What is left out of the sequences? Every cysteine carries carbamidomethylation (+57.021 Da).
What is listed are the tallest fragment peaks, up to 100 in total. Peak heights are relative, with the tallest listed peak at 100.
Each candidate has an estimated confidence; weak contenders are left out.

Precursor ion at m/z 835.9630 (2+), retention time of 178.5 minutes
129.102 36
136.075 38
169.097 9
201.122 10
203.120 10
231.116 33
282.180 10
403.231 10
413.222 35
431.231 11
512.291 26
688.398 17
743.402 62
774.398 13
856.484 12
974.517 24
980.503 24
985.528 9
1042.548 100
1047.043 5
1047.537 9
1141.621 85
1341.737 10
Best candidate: VMVTVVGEIPLGTAER
Assignment confidence: 95%
Other possibilities: none
Modified residues: none; Monoisotopic mass: 1669.9073 Da; Mass error: +2.5 ppm; Backbone bonds with an ion: 8 of 15; Protein match: Sigma factor AlgU regulatory protein MucB (mucB, Q88MY9); Position in protein: 292-307; Species: Pseudomonas putida; Order not shown by the fragments: V1-M2, P10-R16
Matched peaks: y7 (743.40), y8 (856.48), y9 (985.53), y10 (1042.55), y11 (1141.62), y13 (1341.74), b2 (231.12), b4 (431.23), b4-H2O (413.22), b5-H2O (512.29), a2 (203.12), internal VT (201.12)

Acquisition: organism=Pseudomonas putida KT2440. Sample conditions: strain: PaW85 (KT2440 isogenic); material: whole cells; genotype: truA deletion; medium: M9 glucose + casamino acids; time: mid-log phase. Digested with trypsin. Note that the instrument was LTQ Orbitrap XL.